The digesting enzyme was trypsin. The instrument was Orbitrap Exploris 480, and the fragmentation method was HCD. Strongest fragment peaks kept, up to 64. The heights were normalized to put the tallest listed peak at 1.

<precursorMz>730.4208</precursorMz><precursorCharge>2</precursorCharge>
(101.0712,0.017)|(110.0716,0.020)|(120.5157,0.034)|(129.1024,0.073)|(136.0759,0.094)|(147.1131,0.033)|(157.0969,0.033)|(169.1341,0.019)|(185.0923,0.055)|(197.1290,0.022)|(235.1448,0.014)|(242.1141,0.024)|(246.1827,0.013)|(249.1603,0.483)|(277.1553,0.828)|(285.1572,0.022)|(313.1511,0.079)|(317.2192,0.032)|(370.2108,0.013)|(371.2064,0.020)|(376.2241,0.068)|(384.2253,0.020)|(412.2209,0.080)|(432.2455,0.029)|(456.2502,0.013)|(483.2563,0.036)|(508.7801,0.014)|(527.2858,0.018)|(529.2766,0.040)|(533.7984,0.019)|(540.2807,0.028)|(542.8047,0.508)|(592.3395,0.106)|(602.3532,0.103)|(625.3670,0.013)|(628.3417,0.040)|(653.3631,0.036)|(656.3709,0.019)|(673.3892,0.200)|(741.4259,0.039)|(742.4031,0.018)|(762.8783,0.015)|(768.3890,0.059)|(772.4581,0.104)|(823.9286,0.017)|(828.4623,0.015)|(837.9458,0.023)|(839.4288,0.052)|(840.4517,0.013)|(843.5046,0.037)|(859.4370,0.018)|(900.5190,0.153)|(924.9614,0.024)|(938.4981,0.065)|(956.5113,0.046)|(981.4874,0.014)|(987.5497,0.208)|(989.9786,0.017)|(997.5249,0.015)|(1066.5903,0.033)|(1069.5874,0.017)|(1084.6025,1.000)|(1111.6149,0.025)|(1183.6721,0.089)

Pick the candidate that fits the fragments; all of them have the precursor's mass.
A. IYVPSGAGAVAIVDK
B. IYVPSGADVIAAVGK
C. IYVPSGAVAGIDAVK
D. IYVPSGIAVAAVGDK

C: IYVPSGAVAGIDAVK.

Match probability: 0.90
Fragment matches:
| m/z | ion |
|---|---|
| 1084.60 | y12 |
| 277.16 | b2 |
| 542.80 | y12 2+ |
| 249.16 | a2 |
| 987.55 | y11 |
| 673.39 | y7 |
| 900.52 | y10 |
| 592.34 | y13 2+ |
| 772.46 | y8 |
| 602.35 | y6 |
| 136.08 | immonium Y |
| 1183.67 | y13 |
| 412.22 | internal-PSGAV |
| 313.15 | internal-PSGA |
| 129.10 | y1-H2O |
| 376.22 | b3 |
| 185.09 | internal-PS |
| 483.26 | internal-PSGAVA |
| 1066.59 | y12-H2O |
| 157.10 | internal-PS-CO |
| 147.11 | y1 |
| 317.22 | y3 |
| 432.25 | y4 |
| 242.11 | internal-PSG |
| 197.13 | internal-VP |
| 169.13 | internal-VP-CO |
| 533.80 | y12-H2O 2+ |
| 246.18 | y2 |
Probable co-eluting peptide: KSLNNVTAQLMAYDEKGDVVLVSAHSK (4+), giving y3 371.21, y5 529.28, y6 628.34, b6 656.37, y7 741.43, b8 828.46, y11 1111.61